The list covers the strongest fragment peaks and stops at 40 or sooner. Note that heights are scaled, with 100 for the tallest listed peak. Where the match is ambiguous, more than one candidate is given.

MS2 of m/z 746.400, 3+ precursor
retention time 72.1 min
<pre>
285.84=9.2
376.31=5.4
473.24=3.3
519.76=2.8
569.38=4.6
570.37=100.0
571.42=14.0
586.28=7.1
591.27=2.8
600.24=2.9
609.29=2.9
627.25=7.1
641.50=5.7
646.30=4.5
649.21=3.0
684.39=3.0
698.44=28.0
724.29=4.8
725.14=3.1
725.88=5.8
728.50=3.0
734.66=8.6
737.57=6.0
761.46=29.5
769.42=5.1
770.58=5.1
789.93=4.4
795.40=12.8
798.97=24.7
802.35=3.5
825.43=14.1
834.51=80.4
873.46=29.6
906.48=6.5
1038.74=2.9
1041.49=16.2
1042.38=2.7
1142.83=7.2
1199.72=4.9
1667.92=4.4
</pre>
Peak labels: y1 +K(+229.16) 376.31, y2 +P 473.24, y3 +P 570.37, y3++ 285.84, y4 +A 641.50, y5 +G 698.44, y6 +A 769.42, y9 +PAT 1038.74, y9++ 519.76, b6 802.35, b7 +A 873.46, b9 +PA 1041.49, b11 +TG 1199.72, b11++ 600.24, b13++ +PA 684.39, b14++ +T 734.66, b16++ +AG 798.97, b17 +A 1667.92, b17++ 834.51, b11-H2O++ 591.27, b14-H2O++ 725.88, b15-H2O++ 761.46, b16-H2O++ 789.93, b17-H2O++ 825.43, y3 M+1 571.42, b9 M+1 1042.38
Shortlist:
- (+229.16)-EEAGADAPATGPATAGAPPK(+229.16), very high
Modifications: a TMT 6/10/11-plex tag on the N-terminus and a TMT 6/10/11-plex tag on K20
Molecular formula: C91[13C]8H159N23[15N]2O33
Theoretical neutral mass: 2236.1741 Da
Matched intensity: 84%
Cleavages seen: 11 of 19
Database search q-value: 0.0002
From protein: RNA-binding motif protein (PAPYR_2334, A0ABQ8UWZ7)
Residues: 199-218
Taxon: Paratrimastix pyriformis
Measured neutral mass: 2236.178 Da
Order not fixed by the main ion series: E1-D6, P8-A9, T10-G11, P12-A13

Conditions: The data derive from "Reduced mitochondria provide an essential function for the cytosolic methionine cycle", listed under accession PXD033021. The sample originates from Paratrimastix pyriformis. Digest: trypsin. Recorded with CID fragmentation (instrument: Orbitrap Fusion). Low-resolution MS/MS; allow 0.5 m/z on fragment masses.